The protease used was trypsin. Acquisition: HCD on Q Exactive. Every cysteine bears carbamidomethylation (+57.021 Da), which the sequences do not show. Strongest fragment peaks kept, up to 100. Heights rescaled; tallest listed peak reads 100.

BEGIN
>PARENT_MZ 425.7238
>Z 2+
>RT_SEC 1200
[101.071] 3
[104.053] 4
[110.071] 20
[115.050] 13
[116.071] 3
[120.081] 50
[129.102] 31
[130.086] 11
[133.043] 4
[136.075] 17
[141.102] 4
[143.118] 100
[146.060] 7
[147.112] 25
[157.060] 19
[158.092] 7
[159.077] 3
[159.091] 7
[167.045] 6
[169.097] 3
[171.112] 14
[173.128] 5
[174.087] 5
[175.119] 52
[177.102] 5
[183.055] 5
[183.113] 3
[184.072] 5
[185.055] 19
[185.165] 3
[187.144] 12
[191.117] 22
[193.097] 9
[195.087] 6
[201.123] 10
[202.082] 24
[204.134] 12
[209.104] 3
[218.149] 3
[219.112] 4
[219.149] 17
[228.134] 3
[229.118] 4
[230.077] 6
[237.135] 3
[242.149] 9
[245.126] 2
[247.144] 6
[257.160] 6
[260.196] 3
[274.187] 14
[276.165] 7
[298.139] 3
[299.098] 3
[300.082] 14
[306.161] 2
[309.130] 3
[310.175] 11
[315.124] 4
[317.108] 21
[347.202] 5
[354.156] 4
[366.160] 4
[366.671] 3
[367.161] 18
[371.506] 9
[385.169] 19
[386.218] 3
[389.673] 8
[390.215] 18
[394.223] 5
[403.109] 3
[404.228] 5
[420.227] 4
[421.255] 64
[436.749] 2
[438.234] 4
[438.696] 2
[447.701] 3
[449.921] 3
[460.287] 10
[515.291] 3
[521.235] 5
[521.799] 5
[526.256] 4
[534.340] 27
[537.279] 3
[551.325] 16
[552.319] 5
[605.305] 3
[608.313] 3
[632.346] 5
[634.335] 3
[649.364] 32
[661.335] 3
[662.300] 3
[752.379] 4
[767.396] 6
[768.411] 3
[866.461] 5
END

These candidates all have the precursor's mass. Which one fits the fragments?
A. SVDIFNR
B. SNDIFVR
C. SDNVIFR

B, which is SNDIFVR. Count of matched b and y ions: 1 for A, 7 for B and 3 for C.

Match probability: 99%
Peak assignments: y_1 at 175.119, y_2 at 274.187, y_3 at 421.255, y_4 at 534.340, y_5 at 649.364, b_2 at 202.082, b_3 at 317.108, y_1-NH3 at 158.092, y_2-NH3 at 257.160, y_3-NH3 at 404.228, y_5-NH3 at 632.346, b_2-H2O at 184.072, b_2-NH3 at 185.055, b_3-H2O at 299.098, b_3-NH3 at 300.082, a_2 at 174.087, F immonium at 120.081